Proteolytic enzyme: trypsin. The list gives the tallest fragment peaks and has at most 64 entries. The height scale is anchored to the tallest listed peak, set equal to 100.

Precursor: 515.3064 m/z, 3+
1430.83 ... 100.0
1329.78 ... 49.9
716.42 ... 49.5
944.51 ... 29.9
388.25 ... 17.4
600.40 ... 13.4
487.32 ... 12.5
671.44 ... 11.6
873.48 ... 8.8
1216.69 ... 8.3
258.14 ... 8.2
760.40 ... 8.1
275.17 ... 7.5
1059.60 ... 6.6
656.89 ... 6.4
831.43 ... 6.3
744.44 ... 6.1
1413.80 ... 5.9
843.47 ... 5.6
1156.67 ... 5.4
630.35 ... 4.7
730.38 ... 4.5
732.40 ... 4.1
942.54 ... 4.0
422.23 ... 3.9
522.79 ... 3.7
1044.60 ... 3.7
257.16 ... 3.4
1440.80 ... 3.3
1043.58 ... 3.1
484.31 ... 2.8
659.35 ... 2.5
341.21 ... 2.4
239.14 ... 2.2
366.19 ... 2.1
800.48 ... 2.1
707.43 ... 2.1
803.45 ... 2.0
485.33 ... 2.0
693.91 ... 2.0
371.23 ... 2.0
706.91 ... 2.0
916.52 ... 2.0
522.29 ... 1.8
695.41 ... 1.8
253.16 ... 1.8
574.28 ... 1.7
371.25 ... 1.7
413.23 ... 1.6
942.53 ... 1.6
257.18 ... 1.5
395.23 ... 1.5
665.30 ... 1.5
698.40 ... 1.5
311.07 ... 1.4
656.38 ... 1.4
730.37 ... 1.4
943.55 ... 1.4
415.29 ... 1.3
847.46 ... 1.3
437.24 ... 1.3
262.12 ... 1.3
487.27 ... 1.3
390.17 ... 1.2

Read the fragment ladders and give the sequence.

The neutral mass of the precursor (m/z 515.3064, 3+) is 1542.897 Da.

y ladder, starting at 19.018 for water plus a proton, read from the C-terminus:
y2 275.17: +256.15 = a gap that could be K + Q
y3 388.25: +113.08 = L/I
y4 487.32: +99.07 = V
y5 600.40: +113.08 = L/I
y6 671.44: +71.04 = A
y7 800.48: +129.04 = E
y(n) 1216.69: +416.21 = a gap of unknown composition
y(n) 1329.78: +113.09 = L/I
y(n) 1430.83: +101.05 = T
Step from the last y ion to MH+: 113.07 = L/I

b-ion ladder, read starting at the N-terminus, from a single proton (1.007):
b(n) 484.31: +483.30 = a gap of unknown composition
b(n) 744.44: +260.13 = a gap that could be L/I + M(+15.99), or P + Y
b(n) 873.48: +129.04 = E
b(n) 944.51: +71.03 = A
b(n) 1156.67: +212.16 = a gap that could be L/I + V
MH+ less water exceeds the last b ion by 369.22, corresponding to a gap of unknown composition

The complement of y 1216.69 lies 156.09 from b 484.31: R

The steps fix LTLR<gap 260.13>EALVL<gap 256.15>, where a mass stands for residues that they leave open. L stands for leucine or isoleucine, which have the same mass.

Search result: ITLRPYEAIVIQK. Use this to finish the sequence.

The gap of 260.13 is PY, calculated 260.116.
The gap of 256.15 is QK, calculated 256.154.
Total: 1542.913 Da calculated, 1542.897 Da from the precursor.

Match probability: 0.99
Explained peaks:
- 257.16: y2-18
- 258.14: y2-17
- 275.17: y2
- 341.21: int(VIQ)
- 371.23: y3-17
- 388.25: y3
- 437.24: b7(2+)
- 484.31: b4
- 487.32: y4
- 522.29: y9-17(2+)
- 574.28: int(PYEAI)
- 600.40: y5
- 656.38: y11-18(2+)
- 656.89: y11-17(2+)
- 671.44: y6
- 706.91: y12-18(2+)
- 744.44: b6
- 800.48: y7
- 873.48: b7
- 916.52: a8
- 944.51: b8
- 1043.58: y9-17
- 1156.67: b10
- 1216.69: y10
- 1329.78: y11
- 1413.80: y12-17
- 1430.83: y12